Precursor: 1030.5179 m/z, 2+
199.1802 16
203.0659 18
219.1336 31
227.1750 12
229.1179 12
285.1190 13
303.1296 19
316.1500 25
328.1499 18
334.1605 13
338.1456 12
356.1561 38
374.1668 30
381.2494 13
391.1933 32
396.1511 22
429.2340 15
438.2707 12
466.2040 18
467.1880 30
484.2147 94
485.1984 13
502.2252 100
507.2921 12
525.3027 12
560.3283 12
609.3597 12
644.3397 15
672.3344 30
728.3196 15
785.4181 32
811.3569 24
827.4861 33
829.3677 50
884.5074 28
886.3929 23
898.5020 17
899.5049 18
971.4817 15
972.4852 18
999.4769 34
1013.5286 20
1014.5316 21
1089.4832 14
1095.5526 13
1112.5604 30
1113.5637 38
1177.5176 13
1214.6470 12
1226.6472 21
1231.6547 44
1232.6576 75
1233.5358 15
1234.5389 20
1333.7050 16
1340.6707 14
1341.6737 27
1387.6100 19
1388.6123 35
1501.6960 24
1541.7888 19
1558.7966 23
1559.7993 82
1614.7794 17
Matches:
1. TGGSAQPETPYSGPGLLIDSL [90%]
Mods: none | Mass error: +5.0 ppm
Annotated peaks: 199.18 -> internal LL-CO, 203.07 -> internal DS, 219.13 -> y_2, 227.18 -> internal LL, 229.12 -> internal ID, 285.12 -> b_4-H2O, 303.13 -> b_4, 316.15 -> y_3-H2O, 328.15 -> internal PET, 334.16 -> y_3, 356.16 -> b_5-H2O, 374.17 -> b_5, 381.25 -> internal PGLL, 429.23 -> y_4-H2O, 484.21 -> b_6-H2O, 485.20 -> b_6-NH3, 502.23 -> b_6, 560.33 -> y_5, 609.36 -> internal PGLLID, 728.32 -> b_8, 811.36 -> b_9-H2O, 827.49 -> y_8, 829.37 -> b_9, 884.51 -> y_9, 1089.48 -> b_11, 1231.65 -> y_12, 1233.54 -> b_13, 1234.54 -> b_13 13C, 1387.61 -> b_15, 1558.80 -> y_15

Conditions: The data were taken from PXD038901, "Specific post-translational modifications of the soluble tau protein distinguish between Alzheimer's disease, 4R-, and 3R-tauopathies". organism=Homo sapiens. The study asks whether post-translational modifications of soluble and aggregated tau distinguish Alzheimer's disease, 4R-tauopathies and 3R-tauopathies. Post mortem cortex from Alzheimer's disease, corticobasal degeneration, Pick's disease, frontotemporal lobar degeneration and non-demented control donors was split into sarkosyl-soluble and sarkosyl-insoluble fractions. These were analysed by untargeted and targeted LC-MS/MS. The sample: material: post mortem brain cortex. Cleaved with trypsin. Fragmentation was carried out by HCD, with Orbitrap Fusion Lumos as the instrument.